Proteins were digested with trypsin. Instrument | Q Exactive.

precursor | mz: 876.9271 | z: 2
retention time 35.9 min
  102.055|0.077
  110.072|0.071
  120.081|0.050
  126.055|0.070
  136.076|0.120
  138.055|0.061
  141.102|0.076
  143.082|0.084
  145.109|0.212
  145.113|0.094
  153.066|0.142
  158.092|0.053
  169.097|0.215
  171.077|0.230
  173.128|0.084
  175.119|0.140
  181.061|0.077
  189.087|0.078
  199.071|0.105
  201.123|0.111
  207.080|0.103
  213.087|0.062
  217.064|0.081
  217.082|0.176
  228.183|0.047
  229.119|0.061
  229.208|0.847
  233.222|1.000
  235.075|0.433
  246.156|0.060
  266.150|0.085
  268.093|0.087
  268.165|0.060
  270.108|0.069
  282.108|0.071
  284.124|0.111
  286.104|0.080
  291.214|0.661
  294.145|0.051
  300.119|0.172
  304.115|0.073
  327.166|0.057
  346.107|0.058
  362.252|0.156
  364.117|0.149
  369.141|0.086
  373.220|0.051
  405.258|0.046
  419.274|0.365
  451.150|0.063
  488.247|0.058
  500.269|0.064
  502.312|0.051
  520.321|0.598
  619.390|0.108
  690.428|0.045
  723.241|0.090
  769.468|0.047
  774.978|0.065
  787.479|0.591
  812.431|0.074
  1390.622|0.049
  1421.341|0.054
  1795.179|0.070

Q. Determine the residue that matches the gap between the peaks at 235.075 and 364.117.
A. Between the peaks lies a gap of 129.042, matching glutamate (E), for which the residue mass is 129.043.

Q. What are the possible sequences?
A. M[+15.9949]SESLDTADPAVTGAK[+144.1021], 99%

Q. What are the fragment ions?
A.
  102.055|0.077 [imm(E)]
  110.072|0.071 [n/a]
  120.081|0.050 [n/a]
  126.055|0.070 [n/a]
  136.076|0.120 [n/a]
  138.055|0.061 [n/a]
  141.102|0.076 [n/a]
  143.082|0.084 [n/a]
  145.109|0.212 [tag ion]
  145.113|0.094 [n/a]
  153.066|0.142 [n/a]
  158.092|0.053 [n/a]
  169.097|0.215 [n/a]
  171.077|0.230 [b(2)-CH4SO]
  173.128|0.084 [n/a]
  175.119|0.140 [n/a]
  181.061|0.077 [n/a]
  189.087|0.078 [n/a]
  199.071|0.105 [n/a]
  201.123|0.111 [n/a]
  207.080|0.103 [a(2)]
  213.087|0.062 [n/a]
  217.064|0.081 [b(2)-H2O]
  217.082|0.176 [n/a]
  228.183|0.047 [n/a]
  229.119|0.061 [n/a]
  229.208|0.847 [n/a]
  233.222|1.000 [n/a]
  235.075|0.433 [b(2)]
  246.156|0.060 [n/a]
  266.150|0.085 [n/a]
  268.093|0.087 [n/a]
  268.165|0.060 [int PAV]
  270.108|0.069 [n/a]
  282.108|0.071 [n/a]
  284.124|0.111 [int ADP]
  286.104|0.080 [int SES-H2O]
  291.214|0.661 [y(1)]
  294.145|0.051 [n/a]
  300.119|0.172 [b(3)-CH4SO]
  304.115|0.073 [int SES]
  327.166|0.057 [n/a]
  346.107|0.058 [b(3)-H2O]
  362.252|0.156 [y(2)]
  364.117|0.149 [b(3)]
  369.141|0.086 [n/a]
  373.220|0.051 [n/a]
  405.258|0.046 [n/a]
  419.274|0.365 [y(3)]
  451.150|0.063 [b(4)]
  488.247|0.058 [n/a]
  500.269|0.064 [n/a]
  502.312|0.051 [y(4)-H2O]
  520.321|0.598 [y(4)]
  619.390|0.108 [y(5)]
  690.428|0.045 [y(6)]
  723.241|0.090 [n/a]
  769.468|0.047 [y(7)-H2O]
  774.978|0.065 [n/a]
  787.479|0.591 [y(7)]
  812.431|0.074 [n/a]
  1390.622|0.049 [n/a]
  1421.341|0.054 [n/a]
  1795.179|0.070 [n/a]

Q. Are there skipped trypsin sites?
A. Missed sites: 0.

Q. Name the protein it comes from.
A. Ras-related protein Rab-3A (Rab3a, P63011), residues 187 to 202.

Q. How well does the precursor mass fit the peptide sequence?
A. Using the theoretical m/z of 876.9257, one obtains an error of +1.5 ppm.